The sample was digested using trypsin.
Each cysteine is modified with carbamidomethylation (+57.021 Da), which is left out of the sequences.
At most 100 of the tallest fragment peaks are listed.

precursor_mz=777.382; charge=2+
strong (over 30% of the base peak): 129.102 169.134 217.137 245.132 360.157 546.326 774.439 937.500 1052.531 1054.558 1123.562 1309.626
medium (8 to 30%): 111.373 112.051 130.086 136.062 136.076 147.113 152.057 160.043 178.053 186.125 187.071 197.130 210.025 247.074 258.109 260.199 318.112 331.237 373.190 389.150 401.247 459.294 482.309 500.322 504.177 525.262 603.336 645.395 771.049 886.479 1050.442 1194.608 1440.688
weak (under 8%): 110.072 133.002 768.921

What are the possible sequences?
IMDAADYEVSQAIK
Chance of being right: 99%
Other possibilities: n/a

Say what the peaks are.
y1-H2O 129.102 | y1-NH3 130.086 | imm(Y) 136.076 | y1 147.113 | int DA 187.071 | a2 217.137 | b2 245.132 | int MD 247.074 | int DAA 258.109 | y2 260.199 | int MDA 318.112 | y3 331.237 | b3 360.157 | int MDAA 389.150 | y4 459.294 | y5 546.326 | y6 645.395 | y7 774.439 | y8 937.500 | y9 1052.531 | y10 1123.562 | y11 1194.608 | y12 1309.626 | y13 1440.688